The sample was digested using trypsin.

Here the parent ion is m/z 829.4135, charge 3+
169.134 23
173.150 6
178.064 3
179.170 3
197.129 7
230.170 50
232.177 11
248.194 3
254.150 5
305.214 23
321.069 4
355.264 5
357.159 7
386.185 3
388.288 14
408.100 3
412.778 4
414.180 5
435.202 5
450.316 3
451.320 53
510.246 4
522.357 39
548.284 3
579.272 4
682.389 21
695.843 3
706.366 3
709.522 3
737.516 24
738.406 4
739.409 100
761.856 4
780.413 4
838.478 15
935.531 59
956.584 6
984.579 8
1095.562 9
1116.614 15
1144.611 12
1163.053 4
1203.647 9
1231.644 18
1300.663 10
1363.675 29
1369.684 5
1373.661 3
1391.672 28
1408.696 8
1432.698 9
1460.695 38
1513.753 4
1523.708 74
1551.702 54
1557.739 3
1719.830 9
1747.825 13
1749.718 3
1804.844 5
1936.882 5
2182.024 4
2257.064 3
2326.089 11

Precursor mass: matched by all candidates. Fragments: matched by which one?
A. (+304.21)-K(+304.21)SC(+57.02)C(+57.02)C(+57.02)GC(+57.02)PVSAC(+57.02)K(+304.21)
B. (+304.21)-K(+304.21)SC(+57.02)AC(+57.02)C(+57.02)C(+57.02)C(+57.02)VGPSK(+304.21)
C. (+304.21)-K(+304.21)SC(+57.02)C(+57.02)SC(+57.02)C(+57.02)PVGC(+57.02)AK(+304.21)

Answer: C, (+304.21)-K(+304.21)SC(+57.02)C(+57.02)SC(+57.02)C(+57.02)PVGC(+57.02)AK(+304.21). Counting the matched b and y ions gives 8 for A, 5 for B and 18 for C.

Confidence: 99%
Peaks accounted for:
m/z 169.134: int(PV-CO)
m/z 197.129: int(PV)
m/z 254.150: int(PVG)
m/z 305.214: tag ion
m/z 321.069: int(C(+57.02)C(+57.02))
m/z 357.159: int(C(+57.02)PV)
m/z 408.100: int(SC(+57.02)C(+57.02))
m/z 412.778: b2²⁺
m/z 414.180: int(C(+57.02)PVG)
m/z 451.320: y1
m/z 522.357: y2
m/z 548.284: y7²⁺
m/z 682.389: y3
m/z 709.522: a1
m/z 737.516: b1
m/z 739.409: y4
m/z 838.478: y5
m/z 935.531: y6
m/z 956.584: a3
m/z 984.579: b3
m/z 1095.562: y7
m/z 1116.614: a4
m/z 1144.611: b4
m/z 1203.647: a5
m/z 1231.644: b5
m/z 1363.675: a6
m/z 1373.661: b6-H2O
m/z 1391.672: b6
m/z 1523.708: a7
m/z 1551.702: b7
m/z 1719.830: a9
m/z 1747.825: b9
m/z 1749.718: y12
m/z 1804.844: b10